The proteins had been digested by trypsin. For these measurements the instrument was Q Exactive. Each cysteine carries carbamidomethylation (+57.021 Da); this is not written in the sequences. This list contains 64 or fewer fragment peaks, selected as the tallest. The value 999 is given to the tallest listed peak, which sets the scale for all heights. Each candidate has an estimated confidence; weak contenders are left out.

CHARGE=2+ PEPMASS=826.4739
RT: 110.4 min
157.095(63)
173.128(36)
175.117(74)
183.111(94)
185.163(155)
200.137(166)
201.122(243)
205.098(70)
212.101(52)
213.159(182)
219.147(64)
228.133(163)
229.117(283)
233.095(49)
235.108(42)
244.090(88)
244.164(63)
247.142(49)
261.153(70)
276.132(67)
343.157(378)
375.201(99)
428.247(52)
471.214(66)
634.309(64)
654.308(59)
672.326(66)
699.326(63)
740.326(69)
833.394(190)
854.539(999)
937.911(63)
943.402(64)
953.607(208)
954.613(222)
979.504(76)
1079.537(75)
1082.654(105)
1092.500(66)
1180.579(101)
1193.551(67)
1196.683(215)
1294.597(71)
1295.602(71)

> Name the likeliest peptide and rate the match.
VENLNEVPVAVTVLR
Confidence in the match: almost certain

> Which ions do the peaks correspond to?
175.117 (y(1)), 854.539 (y(8)), 953.607 (y(9)), 1082.654 (y(10)), 1196.683 (y(11)), 229.117 (b(2)), 343.157 (b(3)), 699.326 (b(6)), 201.122 (a(2)), 185.163 (internal-VL-CO), 200.137 (internal-NL-CO), 213.159 (internal-VL), 228.133 (internal-NL), 244.090 (internal-EN), 471.214 (internal-ENLN), 954.613 (y(9) isotope)

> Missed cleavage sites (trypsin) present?
Missed sites: 0.

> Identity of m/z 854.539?
m/z 854.539 = y(8); the last 8 residues (PVAVTVLR), charge 1+.

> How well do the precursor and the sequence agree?
Expected m/z 826.4725; deviation +1.7 ppm.

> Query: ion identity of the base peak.
You are looking at y(8) at m/z 854.539, which corresponds to the last 8 residues (PVAVTVLR), charge 1+.